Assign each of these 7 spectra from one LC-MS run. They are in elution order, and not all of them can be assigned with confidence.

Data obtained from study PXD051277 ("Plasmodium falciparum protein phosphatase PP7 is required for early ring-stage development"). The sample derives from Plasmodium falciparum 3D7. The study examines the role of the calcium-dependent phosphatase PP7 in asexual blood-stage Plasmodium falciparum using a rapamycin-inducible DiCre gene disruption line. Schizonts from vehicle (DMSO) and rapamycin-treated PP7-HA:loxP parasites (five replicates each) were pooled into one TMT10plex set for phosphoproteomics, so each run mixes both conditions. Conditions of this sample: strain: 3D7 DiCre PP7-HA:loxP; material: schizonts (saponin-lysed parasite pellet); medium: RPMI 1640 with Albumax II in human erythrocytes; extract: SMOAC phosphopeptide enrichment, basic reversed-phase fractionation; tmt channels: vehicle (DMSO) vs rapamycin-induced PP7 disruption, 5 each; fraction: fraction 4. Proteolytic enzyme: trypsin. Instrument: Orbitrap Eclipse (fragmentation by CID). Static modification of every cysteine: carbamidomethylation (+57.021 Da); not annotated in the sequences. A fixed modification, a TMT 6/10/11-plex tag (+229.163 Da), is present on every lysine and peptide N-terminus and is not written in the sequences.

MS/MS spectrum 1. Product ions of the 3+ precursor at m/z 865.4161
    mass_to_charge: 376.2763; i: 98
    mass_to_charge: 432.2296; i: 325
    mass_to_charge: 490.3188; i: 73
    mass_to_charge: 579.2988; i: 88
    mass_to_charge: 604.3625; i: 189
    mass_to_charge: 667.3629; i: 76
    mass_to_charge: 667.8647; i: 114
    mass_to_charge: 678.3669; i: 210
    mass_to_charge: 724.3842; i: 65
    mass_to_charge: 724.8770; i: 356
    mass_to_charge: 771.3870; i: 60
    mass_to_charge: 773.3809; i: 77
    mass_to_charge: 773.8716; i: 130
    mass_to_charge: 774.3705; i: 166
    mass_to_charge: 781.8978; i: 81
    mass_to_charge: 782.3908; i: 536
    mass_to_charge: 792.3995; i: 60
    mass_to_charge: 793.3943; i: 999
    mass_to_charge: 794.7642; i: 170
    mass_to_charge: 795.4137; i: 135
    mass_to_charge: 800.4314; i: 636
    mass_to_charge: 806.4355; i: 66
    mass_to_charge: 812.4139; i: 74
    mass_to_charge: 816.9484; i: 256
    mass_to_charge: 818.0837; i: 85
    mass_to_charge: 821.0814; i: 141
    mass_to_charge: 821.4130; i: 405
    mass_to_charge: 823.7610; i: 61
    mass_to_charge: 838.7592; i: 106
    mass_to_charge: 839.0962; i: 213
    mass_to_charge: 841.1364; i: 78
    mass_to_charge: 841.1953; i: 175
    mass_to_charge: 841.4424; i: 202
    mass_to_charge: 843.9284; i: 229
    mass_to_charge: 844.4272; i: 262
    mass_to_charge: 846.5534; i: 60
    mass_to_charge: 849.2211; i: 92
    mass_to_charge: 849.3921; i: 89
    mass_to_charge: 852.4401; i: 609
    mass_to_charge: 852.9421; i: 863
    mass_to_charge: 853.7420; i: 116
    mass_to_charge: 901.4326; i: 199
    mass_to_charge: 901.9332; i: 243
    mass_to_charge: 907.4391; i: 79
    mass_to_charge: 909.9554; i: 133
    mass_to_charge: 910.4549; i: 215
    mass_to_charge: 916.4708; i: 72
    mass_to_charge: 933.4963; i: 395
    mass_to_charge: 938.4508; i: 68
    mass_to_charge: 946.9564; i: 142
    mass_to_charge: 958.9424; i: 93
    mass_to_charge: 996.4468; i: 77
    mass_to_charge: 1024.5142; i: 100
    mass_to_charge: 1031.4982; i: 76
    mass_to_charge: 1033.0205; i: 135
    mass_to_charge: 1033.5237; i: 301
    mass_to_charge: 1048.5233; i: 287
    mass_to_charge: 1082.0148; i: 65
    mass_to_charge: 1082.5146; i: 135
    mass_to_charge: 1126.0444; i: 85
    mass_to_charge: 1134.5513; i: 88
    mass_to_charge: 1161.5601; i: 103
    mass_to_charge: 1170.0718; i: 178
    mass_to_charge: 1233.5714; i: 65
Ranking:
1. SDFVN[Deamidated]NKS[Phospho]DDNTNNNK, fairly confident
Elemental formula: C96[13C]12H172N26[15N]3O42P
Precursor mass error: -0.0 ppm
Observed mass: 2593.226 Da
Labelled peaks: 793.3943 [b5], 852.9421 [y11-H3PO4^2+ isotope], 852.4401 [y11-H3PO4^2+], 782.3908 [b10-H3PO4^2+], 933.4963 [y6], 724.8770 [b9-H3PO4^2+], 432.2296 [b2], 1033.5237 [y14-H3PO4^2+ isotope], 1048.5233 [y7], 901.9332 [y11^2+ isotope], 910.4549 [y12-H3PO4^2+ isotope], 678.3669 [b4], 901.4326 [y11^2+], 604.3625 [y3], 774.3705 [b9^2+ isotope], 946.9564 [b13-H3PO4^2+], 1033.0205 [y14-H3PO4^2+], 795.4137 [y10-H3PO4^2+], 1082.5146 [y14^2+ isotope], 909.9554 [y12-H3PO4^2+], 773.8716 [b9^2+], 667.8647 [b8-H3PO4^2+ isotope], 376.2763 [y1], 958.9424 [y12^2+], 579.2988 [b3], 907.4391 [b6], 1031.4982 [y7-NH3], 667.3629 [b8-H3PO4^2+], 490.3188 [y2], 916.4708 [y6-NH3], 1082.0148 [y14^2+]

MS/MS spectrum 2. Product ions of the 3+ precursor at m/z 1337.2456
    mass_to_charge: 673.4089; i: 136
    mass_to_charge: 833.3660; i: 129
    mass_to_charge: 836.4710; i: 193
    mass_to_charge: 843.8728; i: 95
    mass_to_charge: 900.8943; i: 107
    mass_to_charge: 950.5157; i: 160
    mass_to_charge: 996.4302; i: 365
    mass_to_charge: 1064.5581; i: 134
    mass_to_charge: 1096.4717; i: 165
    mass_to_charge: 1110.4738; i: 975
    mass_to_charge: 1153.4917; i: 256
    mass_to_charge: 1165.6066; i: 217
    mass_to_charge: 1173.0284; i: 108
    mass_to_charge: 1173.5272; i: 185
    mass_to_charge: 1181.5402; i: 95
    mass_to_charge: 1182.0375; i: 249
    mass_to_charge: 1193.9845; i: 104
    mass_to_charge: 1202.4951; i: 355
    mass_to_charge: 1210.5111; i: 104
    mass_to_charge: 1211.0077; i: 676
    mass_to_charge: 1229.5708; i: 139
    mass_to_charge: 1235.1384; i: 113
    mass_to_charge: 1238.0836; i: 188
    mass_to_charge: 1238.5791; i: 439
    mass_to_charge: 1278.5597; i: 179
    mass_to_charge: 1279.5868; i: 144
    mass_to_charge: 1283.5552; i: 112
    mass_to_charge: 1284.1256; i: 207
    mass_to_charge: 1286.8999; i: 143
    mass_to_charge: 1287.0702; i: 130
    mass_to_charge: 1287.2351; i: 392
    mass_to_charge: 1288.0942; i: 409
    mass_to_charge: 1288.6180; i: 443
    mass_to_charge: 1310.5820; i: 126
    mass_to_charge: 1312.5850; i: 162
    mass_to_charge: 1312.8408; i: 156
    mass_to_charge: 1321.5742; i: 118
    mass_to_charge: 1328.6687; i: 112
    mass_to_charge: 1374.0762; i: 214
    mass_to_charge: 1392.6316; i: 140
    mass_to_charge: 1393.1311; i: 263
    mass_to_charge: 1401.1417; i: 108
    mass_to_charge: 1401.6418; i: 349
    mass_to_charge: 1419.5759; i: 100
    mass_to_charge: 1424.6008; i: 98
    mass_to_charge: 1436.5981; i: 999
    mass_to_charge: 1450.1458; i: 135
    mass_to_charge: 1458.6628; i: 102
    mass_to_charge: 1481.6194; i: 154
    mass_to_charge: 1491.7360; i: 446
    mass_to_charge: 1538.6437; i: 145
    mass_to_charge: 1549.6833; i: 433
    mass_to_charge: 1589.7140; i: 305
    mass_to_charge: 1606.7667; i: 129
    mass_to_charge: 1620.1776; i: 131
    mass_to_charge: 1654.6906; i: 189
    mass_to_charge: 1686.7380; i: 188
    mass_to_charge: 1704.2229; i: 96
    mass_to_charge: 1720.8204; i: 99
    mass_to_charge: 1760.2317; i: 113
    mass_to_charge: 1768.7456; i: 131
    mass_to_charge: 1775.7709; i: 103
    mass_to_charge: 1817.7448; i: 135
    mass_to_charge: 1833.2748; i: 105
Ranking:
1. DNENMYNPNDIHNNNYNN[Deamidated]YYTNNYS[Phospho]VEK, tentative
2. DNENMYNPNDIHNNNYNNYYTNNYS[Phospho]VEK isolated at M+1, doubtful
The 1 Da shift has two readings: isotope or deamidation.
Observed mass: 4008.715 Da
Labelled peaks (top candidate): 1436.5981 [b10], 1110.4738 [b7], 1211.0077 [b18^2+], 1491.7360 [y10-H3PO4], 1238.5791 [y18-H3PO4^2+], 1549.6833 [b11], 996.4302 [b6], 1202.4951 [b18-NH3^2+], 1401.6418 [y21-H3PO4^2+], 1589.7140 [y10], 1153.4917 [b17^2+], 1182.0375 [y17-H3PO4^2+], 1165.6066 [y8-H3PO4], 1374.0762 [b20^2+], 836.4710 [y5-H3PO4], 1654.6906 [y24^2+], 1686.7380 [b12], 1278.5597 [y18-H2O^2+], 1096.4717 [b16^2+], 950.5157 [y6-H3PO4], 1481.6194 [b22^2+], 1538.6437 [b23^2+], 673.4089 [y4-H3PO4], 1817.7448 [b27^2+], 1064.5581 [y7-H3PO4], 1620.1776 [b24^2+], 1768.7456 [b27-H3PO4^2+], 1606.7667 [y11-H3PO4], 833.3660 [b5], 1321.5742 [b9], 1328.6687 [y9-H3PO4], 900.8943 [b13^2+], 1833.2748 [y27^2+], 1458.6628 [y22-H3PO4^2+], 1419.5759 [b10-NH3], 1720.8204 [y12-H3PO4], 1424.6008 [b21^2+], 1704.2229 [b26-H3PO4^2+], 843.8728 [b12^2+]

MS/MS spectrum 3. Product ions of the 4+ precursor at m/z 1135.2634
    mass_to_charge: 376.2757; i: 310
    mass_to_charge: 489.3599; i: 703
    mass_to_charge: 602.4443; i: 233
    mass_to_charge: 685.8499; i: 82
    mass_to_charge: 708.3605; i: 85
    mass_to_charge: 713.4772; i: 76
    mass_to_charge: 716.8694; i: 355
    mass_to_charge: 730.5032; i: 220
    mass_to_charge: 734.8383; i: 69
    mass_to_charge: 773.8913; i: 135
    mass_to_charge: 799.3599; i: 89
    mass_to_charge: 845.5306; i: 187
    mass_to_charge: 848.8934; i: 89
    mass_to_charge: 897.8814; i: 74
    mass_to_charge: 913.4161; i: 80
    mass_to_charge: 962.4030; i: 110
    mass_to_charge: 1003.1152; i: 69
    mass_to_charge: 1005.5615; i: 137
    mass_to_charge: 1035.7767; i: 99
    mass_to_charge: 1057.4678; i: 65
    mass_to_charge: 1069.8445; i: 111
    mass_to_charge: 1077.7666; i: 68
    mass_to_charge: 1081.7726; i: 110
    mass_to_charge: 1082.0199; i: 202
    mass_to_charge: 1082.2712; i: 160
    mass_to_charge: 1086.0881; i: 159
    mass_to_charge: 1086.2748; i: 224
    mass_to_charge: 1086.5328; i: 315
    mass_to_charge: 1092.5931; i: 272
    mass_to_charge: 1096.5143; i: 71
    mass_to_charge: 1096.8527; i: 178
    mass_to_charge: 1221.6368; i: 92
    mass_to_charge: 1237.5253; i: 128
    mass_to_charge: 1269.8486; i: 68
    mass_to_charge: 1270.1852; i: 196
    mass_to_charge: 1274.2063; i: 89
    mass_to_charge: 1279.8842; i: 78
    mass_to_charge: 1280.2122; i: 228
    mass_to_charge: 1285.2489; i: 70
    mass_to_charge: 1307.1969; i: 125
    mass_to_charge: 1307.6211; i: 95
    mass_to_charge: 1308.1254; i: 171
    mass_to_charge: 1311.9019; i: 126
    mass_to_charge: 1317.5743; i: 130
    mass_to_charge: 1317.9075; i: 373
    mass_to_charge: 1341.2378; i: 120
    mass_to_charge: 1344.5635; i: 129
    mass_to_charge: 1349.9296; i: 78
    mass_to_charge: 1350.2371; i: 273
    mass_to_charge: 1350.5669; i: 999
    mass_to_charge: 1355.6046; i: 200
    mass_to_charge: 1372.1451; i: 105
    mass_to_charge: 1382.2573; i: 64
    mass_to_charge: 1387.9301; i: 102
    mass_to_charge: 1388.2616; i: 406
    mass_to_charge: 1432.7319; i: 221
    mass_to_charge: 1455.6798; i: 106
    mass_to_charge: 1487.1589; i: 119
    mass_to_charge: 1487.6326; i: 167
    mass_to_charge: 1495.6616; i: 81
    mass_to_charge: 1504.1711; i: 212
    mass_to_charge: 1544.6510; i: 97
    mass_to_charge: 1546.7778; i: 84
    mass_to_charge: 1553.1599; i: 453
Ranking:
1. ARIFS[Phospho]EEENT[Phospho]EVESAENNHTNSLNPNESCDQIIK isolated at M+1, fairly confident
Elemental formula: C176[13C]8H294N50[15N]2O75P2S
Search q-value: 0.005
Observed mass: 4537.024 Da (M+1 peak)
Labelled peaks: 1350.5669 [b32^3+ isotope], 489.3599 [y2], 1553.1599 [b24^2+], 1388.2616 [b33^3+ isotope], 716.8694 [y10^2+], 376.2757 [y1], 1350.2371 [b32^3+], 1092.5931 [y7], 602.4443 [y3], 1432.7319 [y10], 730.5032 [y4], 1504.1711 [b24-H3PO4^2+], 1270.1852 [b30^3+ isotope], 845.5306 [y5], 1308.1254 [y21^2+ isotope], 1487.6326 [b23-NH3^2+], 1005.5615 [y6], 773.8913 [y11^2+], 962.4030 [b13^2+], 1372.1451 [y22^2+], 1387.9301 [b33^3+], 1035.7767 [b24^3+], 1544.6510 [b24-NH3^2+], 1307.6211 [y21^2+], 1221.6368 [y8], 799.3599 [b11-H3PO4^2+], 848.8934 [b12-H3PO4^2+], 1274.2063 [y30^3+], 708.3605 [y10-NH3^2+], 1546.7778 [y11], 913.4161 [b13-H3PO4^2+], 713.4772 [y4-NH3], 897.8814 [b12^2+], 734.8383 [b10-H3PO4^2+], 1269.8486 [b30^3+]

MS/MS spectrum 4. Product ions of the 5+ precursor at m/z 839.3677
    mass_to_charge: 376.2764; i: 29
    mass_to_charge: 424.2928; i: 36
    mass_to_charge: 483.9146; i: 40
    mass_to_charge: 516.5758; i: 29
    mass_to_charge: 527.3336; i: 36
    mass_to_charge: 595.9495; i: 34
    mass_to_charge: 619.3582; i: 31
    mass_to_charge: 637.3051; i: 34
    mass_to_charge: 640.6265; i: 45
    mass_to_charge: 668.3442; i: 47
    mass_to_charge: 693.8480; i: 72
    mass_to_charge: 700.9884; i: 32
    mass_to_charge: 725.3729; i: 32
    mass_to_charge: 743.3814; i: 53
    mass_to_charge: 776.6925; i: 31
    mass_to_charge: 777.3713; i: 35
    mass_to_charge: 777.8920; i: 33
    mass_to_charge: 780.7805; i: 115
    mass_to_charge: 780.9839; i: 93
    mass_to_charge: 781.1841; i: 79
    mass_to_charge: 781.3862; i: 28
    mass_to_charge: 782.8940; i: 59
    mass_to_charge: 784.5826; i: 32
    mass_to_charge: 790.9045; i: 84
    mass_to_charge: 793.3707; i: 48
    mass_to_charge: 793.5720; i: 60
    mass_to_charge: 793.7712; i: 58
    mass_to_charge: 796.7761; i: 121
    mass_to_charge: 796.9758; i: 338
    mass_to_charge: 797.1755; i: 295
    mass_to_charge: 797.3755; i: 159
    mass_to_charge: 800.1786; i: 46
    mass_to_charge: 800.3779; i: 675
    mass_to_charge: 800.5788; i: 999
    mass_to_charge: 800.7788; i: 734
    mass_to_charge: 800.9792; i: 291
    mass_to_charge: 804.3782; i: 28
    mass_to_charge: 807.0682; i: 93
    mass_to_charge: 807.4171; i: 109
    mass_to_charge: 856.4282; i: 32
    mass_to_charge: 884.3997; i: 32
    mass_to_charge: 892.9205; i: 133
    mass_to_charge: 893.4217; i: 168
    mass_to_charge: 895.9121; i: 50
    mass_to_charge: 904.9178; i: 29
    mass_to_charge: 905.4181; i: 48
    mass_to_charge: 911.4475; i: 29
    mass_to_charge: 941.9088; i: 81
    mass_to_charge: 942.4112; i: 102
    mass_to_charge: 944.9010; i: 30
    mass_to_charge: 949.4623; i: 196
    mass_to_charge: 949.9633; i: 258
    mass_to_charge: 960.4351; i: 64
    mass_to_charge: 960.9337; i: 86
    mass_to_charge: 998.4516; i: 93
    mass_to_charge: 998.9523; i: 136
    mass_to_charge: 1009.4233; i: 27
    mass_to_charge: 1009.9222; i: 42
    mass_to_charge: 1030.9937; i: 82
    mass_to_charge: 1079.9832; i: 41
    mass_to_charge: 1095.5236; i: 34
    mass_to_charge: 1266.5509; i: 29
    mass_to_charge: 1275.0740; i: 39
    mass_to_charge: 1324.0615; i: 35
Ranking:
1. YHERAEEEIVS[Phospho]DDLYQEDDNS[Phospho]DHS[Phospho]NKK, confident
Elemental formula: C159[13C]12H264N42[15N]3O71P3
Precursor mass error: +1.5 ppm
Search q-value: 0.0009
Observed mass: 4191.802 Da
Labelled peaks: 949.9633 [b14-H3PO4^2+ isotope], 949.4623 [b14-H3PO4^2+], 893.4217 [b13-H3PO4^2+ isotope], 998.9523 [b14^2+ isotope], 892.9205 [b13-H3PO4^2+], 942.4112 [b13^2+ isotope], 998.4516 [b14^2+], 1030.9937 [b15-H3PO4^2+], 941.9088 [b13^2+], 693.8480 [b9^2+], 743.3814 [b10^2+], 905.4181 [y11-H3PO4^2+ isotope], 668.3442 [y7-H3PO4^2+], 1009.9222 [y12-NH3^2+ isotope], 1079.9832 [b15^2+], 527.3336 [y5-H3PO4^2+], 424.2928 [y3^2+], 637.3051 [b8^2+], 777.8920 [b11-H3PO4^2+], 725.3729 [y8-H3PO4^2+], 884.3997 [b12^2+], 944.9010 [y11-H2O^2+], 516.5758 [y8^3+], 904.9178 [y11-H3PO4^2+], 376.2764 [y1], 1009.4233 [y12-NH3^2+]

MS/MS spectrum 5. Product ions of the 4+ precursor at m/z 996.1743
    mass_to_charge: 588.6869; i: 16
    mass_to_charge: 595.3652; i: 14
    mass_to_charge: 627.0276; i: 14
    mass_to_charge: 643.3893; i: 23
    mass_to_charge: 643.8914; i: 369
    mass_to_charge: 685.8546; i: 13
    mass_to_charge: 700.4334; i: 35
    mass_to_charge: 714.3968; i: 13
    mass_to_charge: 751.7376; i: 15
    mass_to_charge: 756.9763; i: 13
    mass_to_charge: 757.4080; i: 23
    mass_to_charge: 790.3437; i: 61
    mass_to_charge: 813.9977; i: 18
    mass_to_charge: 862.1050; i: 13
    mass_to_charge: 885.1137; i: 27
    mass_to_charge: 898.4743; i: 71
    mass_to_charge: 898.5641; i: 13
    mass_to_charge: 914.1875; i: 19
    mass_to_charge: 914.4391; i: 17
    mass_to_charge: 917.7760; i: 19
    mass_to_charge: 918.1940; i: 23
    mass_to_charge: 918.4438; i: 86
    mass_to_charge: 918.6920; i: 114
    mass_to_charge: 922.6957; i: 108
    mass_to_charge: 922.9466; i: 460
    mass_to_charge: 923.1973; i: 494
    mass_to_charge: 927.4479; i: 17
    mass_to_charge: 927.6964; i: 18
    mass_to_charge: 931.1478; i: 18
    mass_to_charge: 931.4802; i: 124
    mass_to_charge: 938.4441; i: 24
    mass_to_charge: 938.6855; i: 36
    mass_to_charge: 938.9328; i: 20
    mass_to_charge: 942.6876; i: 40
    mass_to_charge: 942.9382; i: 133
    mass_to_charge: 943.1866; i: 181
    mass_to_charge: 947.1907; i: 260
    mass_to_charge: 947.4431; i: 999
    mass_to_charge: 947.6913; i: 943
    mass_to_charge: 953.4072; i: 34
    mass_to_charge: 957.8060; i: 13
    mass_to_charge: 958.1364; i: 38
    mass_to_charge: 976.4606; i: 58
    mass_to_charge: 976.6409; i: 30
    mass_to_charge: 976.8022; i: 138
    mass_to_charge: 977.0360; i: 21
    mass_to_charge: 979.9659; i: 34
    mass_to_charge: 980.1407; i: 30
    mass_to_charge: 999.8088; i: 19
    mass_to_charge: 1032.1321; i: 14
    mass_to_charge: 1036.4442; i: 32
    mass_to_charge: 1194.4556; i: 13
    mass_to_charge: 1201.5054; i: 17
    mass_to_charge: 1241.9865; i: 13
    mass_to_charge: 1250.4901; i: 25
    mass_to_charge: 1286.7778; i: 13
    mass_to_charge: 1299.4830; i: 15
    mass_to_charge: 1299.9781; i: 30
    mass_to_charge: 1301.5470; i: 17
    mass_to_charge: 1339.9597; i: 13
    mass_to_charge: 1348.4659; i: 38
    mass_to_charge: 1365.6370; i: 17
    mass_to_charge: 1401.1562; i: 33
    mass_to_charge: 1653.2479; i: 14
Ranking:
1. DESNDYT[Phospho]S[Phospho]S[Phospho]EDEFDDHNLIPPKEETK, leaning
Observed mass: 3980.668 Da
Labelled peaks: 643.8914 [y7^2+], 790.3437 [b5], 1348.4659 [b19^2+], 700.4334 [y8^2+], 953.4072 [b6], 1036.4442 [b7-H3PO4], 1299.9781 [b19-H3PO4^2+ isotope], 757.4080 [y15^3+], 813.9977 [y10^2+], 588.6869 [y11^3+], 1299.4830 [b19-H3PO4^2+], 595.3652 [y6^2+], 627.0276 [y12^3+], 714.3968 [y14^3+], 1339.9597 [b19-NH3^2+], 1286.7778 [y7], 756.9763 [y9^2+]

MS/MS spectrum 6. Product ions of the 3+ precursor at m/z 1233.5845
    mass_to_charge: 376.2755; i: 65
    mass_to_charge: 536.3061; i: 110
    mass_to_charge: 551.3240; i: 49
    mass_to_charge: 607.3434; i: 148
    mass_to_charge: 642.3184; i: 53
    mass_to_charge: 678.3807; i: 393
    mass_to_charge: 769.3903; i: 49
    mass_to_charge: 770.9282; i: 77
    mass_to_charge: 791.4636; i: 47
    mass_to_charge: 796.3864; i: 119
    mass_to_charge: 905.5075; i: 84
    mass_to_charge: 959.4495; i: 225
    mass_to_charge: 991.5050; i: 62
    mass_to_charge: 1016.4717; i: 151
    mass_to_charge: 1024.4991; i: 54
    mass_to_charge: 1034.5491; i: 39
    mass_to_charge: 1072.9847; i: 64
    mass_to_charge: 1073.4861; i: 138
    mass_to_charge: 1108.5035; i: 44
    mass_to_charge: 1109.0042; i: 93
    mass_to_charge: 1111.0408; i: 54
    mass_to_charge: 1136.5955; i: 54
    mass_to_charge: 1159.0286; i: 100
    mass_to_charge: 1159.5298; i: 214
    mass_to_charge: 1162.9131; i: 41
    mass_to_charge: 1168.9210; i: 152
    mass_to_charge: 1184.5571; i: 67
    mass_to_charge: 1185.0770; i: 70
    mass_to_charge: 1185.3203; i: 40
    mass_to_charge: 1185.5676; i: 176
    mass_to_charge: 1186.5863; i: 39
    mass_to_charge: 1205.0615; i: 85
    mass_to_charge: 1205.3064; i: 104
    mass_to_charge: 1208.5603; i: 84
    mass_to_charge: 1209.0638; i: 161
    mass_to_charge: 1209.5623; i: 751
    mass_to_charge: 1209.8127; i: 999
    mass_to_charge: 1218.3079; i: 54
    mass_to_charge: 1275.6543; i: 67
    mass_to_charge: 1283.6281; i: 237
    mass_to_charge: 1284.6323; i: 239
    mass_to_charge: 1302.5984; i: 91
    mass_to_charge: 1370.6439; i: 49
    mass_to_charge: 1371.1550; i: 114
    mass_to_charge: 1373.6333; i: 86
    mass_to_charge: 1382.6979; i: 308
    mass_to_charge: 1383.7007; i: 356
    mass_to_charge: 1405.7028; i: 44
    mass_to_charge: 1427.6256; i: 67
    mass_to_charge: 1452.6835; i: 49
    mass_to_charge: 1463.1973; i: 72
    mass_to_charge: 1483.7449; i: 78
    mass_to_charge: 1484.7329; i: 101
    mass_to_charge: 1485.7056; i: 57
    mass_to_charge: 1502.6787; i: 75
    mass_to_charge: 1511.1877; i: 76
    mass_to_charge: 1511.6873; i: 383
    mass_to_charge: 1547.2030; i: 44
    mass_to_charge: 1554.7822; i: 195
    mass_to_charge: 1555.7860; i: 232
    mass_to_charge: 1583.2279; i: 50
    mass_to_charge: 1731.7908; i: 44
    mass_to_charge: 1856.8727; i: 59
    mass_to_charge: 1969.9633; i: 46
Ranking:
1. NAM[Oxidation]AYYGPAVVTAN[Deamidated]GELDIEAS[Phospho]TENIAACK, fairly confident
Elemental formula: C150[13C]8H251N36[15N]2O57PS2
Precursor mass error: +0.5 ppm
Observed mass: 3697.732 Da
Labelled peaks: 678.3807 [y4], 1383.7007 [b11 isotope], 1382.6979 [b11], 1284.6323 [b10 isotope], 1283.6281 [b10], 1555.7860 [b13 isotope], 959.4495 [b6], 1159.5298 [y19^2+ isotope], 1554.7822 [b13], 1209.0638 [y20^2+ isotope], 1016.4717 [b7], 607.3434 [y3], 1073.4861 [y17^2+ isotope], 796.3864 [b5], 1371.1550 [y24^2+ isotope], 536.3061 [y2], 1484.7329 [y26-H3PO4^2+], 1159.0286 [y19^2+], 1109.0042 [y18^2+ isotope], 1302.5984 [y9], 1373.6333 [y10], 905.5075 [y6], 1208.5603 [y20^2+], 1483.7449 [b12], 1502.6787 [y11], 1275.6543 [y10-H3PO4], 1184.5571 [b9], 376.2755 [y1], 1072.9847 [y17^2+], 1370.6439 [y24^2+], 791.4636 [y5], 1108.5035 [y18^2+], 1034.5491 [y7]

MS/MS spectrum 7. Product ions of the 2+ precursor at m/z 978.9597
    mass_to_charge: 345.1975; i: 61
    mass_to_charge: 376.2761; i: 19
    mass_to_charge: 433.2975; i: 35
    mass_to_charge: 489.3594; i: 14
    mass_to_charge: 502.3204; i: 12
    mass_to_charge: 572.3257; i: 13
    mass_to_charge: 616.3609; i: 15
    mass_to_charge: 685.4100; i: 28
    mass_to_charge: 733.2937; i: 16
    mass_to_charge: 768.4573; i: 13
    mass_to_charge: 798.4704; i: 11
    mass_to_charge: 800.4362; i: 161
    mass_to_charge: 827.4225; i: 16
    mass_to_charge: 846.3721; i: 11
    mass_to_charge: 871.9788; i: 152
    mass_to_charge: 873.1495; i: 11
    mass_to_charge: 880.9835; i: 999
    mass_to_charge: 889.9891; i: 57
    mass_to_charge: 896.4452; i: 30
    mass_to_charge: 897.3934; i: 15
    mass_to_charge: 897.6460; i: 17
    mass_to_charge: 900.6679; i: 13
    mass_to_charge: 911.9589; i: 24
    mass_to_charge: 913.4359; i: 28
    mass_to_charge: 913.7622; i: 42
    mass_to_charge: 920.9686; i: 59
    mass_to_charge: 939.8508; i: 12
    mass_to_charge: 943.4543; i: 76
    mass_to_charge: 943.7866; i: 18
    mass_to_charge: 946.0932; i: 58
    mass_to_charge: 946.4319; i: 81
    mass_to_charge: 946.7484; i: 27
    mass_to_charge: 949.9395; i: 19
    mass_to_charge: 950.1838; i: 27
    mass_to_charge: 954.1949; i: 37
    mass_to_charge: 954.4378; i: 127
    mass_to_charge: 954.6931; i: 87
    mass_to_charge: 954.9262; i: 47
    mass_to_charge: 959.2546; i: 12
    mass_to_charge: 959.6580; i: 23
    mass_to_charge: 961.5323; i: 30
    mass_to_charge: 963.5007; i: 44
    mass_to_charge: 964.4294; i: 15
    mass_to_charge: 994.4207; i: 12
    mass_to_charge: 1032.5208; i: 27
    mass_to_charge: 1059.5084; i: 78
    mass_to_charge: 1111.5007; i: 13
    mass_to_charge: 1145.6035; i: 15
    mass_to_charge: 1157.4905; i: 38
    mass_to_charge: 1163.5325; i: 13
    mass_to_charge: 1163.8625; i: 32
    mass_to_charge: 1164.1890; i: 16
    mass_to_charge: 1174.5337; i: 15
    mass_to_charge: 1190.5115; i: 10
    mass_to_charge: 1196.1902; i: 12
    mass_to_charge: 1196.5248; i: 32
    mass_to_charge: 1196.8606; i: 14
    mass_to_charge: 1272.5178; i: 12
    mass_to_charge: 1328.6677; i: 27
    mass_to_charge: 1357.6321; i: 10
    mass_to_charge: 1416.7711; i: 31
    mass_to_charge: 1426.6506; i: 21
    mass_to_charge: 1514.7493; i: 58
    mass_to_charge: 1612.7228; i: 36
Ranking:
1. N[Deamidated]NILDYS[Phospho]LNS[Phospho]GK, fairly confident
Elemental formula: C73[13C]8H133N17[15N]2O32P2
Precursor mass error: +0.0 ppm
Observed mass: 1955.905 Da
Labelled peaks: 800.4362 [b5], 1059.5084 [y7-H3PO4], 345.1975 [b1], 1514.7493 [y11-H3PO4], 963.5007 [b6], 1157.4905 [y7], 1612.7228 [y11], 433.2975 [y2], 896.4452 [y6-H3PO4], 685.4100 [b4], 1032.5208 [b7-H3PO4], 1426.6506 [b10-H3PO4], 376.2761 [y1], 827.4225 [y5], 616.3609 [y4-H3PO4], 1145.6035 [b8-H3PO4], 1174.5337 [y8-H3PO4], 572.3257 [b3], 502.3204 [y3-H3PO4], 994.4207 [y6], 1272.5178 [y8], 1357.6321 [b9]